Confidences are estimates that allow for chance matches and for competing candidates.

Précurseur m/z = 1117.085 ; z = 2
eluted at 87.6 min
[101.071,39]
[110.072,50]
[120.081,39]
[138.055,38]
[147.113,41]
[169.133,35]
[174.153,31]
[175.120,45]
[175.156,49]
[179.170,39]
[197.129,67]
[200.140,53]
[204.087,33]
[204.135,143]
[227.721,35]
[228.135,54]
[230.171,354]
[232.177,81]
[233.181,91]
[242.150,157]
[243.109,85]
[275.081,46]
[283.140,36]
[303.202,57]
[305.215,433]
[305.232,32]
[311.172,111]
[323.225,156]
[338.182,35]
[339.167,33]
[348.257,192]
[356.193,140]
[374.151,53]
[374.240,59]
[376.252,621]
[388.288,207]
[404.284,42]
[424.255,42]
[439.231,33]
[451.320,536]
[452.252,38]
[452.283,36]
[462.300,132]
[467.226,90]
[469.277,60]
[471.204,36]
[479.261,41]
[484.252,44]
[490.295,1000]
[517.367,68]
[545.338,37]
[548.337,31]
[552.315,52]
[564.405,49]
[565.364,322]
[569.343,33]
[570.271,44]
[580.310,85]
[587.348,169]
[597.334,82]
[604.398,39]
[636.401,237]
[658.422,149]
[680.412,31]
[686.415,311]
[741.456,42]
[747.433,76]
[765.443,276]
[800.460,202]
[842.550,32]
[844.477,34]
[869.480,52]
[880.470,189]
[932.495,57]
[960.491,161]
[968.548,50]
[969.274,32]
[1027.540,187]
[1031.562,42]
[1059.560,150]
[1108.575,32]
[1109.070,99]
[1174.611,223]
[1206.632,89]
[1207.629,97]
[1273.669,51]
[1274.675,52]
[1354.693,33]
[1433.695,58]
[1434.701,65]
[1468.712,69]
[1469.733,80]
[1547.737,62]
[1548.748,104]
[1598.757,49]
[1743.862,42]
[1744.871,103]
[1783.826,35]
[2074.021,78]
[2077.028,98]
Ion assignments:
- y1, 451.320
- y2, 565.364
- y3, 636.401
- y4, 765.443
- y5, 880.470
- y6, 1027.540
- y7, 1174.611
- y8, 1273.669
- y9, 1433.695
- y10, 1547.737
- y12, 1743.862
- b1, 376.252
- b2, 490.295
- b3, 587.348
- b4, 686.415
- b5, 800.460
- b6, 960.491
- b7, 1059.560
- b8, 1206.632
- b10, 1468.712
- y2-17, 548.337
- y4-18, 747.433
- b3-18, 569.343
- a1, 348.257
- a2, 462.300
- a4, 658.422
- a6, 932.495
- a7, 1031.562
- p-17^2, 1108.575
- int(PV-28), 169.133
- int(PV), 197.129
- int(NC[Carbamidomethyl]), 275.081
- int(NPV), 311.172
- int(VNC[Carbamidomethyl]), 374.151
- int(PVNC[Carbamidomethyl]), 471.204
- int(PVNC[Carbamidomethyl]V), 570.271
- imm F, 120.081
- intact tag, 305.215
- b8+i, 1207.629
- y8+i, 1274.675
- y9+i, 1434.701
- y10+i, 1548.748
Proposed peptides:
  [TMTpro]-ANPVNC[Carbamidomethyl]VFFDEANK[TMTpro] [0.99]
Modifications: a TMTpro tag on the N-terminus, carbamidomethylation on C6 and a TMTpro tag on K14; Formula: C87[13C]14H155N21[15N]4O29S; Monoisotopic mass: 2232.1494 Da; Matched intensity: 64%; From protein: Regulator of MON1-CCZ1 complex (RMC1, Q96DM3); Protein positions: 20-33; Species: Homo sapiens; Stretches of unproven order: none

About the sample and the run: Experimental condition: organism: Homo sapiens; influenza A virus; strain: A549; material: cells; fraction: F14. Proteolytic enzyme: trypsin. The fragments were produced by HCD.